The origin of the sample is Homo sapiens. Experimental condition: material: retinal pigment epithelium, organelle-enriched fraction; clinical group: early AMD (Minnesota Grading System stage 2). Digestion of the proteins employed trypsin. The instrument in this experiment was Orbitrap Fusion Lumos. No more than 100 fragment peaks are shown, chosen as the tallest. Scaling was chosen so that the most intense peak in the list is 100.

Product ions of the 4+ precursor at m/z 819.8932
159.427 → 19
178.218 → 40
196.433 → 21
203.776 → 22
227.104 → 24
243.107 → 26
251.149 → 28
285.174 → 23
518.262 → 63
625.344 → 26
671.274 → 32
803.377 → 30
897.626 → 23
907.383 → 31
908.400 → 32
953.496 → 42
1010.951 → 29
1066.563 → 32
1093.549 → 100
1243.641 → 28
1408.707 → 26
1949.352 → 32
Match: NQMAEPPPPEPPAGPSEVEQQLQAEAEHLR
Estimated confidence: tentative, 60%
Not ruled out: none found
Ion assignments: 243.107 [b2] | 518.262 [internal PPPPE] | 625.344 [y5] | 671.274 [b6] | 953.496 [y8] | 1066.563 [y9] | 1093.549 [y20++]